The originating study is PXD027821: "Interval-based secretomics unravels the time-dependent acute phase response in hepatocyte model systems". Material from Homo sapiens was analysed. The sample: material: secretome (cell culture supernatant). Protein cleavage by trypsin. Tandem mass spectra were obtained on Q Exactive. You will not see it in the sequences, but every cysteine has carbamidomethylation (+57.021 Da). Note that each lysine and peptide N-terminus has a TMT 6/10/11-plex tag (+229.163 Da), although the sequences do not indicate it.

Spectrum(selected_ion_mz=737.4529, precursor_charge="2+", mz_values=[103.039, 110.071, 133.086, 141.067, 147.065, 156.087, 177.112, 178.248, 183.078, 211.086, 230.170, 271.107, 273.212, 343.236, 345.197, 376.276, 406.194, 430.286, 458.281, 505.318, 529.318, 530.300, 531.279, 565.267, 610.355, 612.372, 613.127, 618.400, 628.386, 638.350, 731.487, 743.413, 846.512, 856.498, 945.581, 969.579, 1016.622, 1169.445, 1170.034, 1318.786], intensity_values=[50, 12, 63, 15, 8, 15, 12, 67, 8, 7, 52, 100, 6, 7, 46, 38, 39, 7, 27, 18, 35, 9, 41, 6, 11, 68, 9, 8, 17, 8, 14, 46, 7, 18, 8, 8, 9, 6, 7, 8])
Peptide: DLAVDLIEK [confident, 99%]
Elemental formula: C61[13C]8H118N12[15N]2O20
Theoretical neutral mass: 1472.8856 Da
Matched intensity: 38%
Bond coverage: 8 of 8
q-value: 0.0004
Organism: Homo sapiens
Residues whose order the peaks leave open: none
Peak annotations: 376.276 [y1] | 505.318 [y2] | 618.400 [y3] | 731.487 [y4] | 846.512 [y5] | 945.581 [y6] | 1016.622 [y7] | 345.197 [b1] | 458.281 [b2] | 529.318 [b3] | 628.386 [b4] | 743.413 [b5] | 856.498 [b6] | 969.579 [b7] | 430.286 [a2] | 230.170 [intact tag]